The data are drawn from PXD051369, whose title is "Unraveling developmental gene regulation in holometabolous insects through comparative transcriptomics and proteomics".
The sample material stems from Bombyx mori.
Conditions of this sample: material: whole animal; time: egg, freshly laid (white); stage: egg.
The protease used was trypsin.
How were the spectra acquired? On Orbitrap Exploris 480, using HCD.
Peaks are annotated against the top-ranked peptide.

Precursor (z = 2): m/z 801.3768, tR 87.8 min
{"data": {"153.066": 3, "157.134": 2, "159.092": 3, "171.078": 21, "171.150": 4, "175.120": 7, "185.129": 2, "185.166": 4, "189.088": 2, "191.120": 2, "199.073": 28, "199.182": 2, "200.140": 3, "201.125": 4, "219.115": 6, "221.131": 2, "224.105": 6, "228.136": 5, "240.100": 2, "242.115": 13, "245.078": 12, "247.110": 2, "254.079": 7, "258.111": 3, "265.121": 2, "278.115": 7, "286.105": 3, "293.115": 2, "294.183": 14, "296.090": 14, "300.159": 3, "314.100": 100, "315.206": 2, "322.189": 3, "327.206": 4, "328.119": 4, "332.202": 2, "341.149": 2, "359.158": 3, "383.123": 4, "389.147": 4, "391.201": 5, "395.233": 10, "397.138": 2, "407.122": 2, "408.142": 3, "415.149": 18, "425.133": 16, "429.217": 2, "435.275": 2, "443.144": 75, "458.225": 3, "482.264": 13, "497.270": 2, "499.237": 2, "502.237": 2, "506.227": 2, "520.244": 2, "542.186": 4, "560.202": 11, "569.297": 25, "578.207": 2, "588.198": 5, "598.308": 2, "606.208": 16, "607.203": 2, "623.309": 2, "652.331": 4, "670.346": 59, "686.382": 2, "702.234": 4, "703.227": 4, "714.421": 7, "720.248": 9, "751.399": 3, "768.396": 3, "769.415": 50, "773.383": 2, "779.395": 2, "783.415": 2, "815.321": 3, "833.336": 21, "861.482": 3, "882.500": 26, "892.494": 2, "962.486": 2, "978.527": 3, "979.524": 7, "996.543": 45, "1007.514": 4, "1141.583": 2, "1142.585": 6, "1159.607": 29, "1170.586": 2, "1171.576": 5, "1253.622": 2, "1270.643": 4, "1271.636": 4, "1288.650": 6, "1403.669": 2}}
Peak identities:
a2	171.08
int. TS	189.09
b2	199.07
int. NL-CO	200.14
int. VT	201.13
int. NL	228.14
int. DE	245.08
int. EY-CO	265.12
int. YN	278.12
a3	286.11
int. EY	293.12
y2	294.18
b3-H2O	296.09
b3	314.10
int. NLV	327.21
int. YNL	391.20
y3	395.23
int. DEY	408.14
a4	415.15
b4-H2O	425.13
b4	443.14
y4	482.26
int. EYNL	520.24
y5	569.30
b5-H2O	588.20
b5	606.21
y6-H2O	652.33
y6	670.35
b6-NH3	703.23
b6	720.25
y7-H2O	751.40
y7	769.42
b7-H2O	815.32
b7	833.34
y8	882.50
y9-H2O	978.53
y9-NH3	979.52
y9	996.54
y10-NH3	1142.59
y10	1159.61
y11-H2O	1270.64
y11-H2O M+1	1271.64
y11	1288.65
y12	1403.67
Leading candidate: (+26)-DGDEYNLVTSSTFK (0.85)
Modifications: an acetaldehyde adduct on the N-terminus | Monoisotopic mass: 1600.7257 Da | Error: +8.3 ppm | Bond coverage: 11 of 13 | Measured neutral mass: 1600.739 Da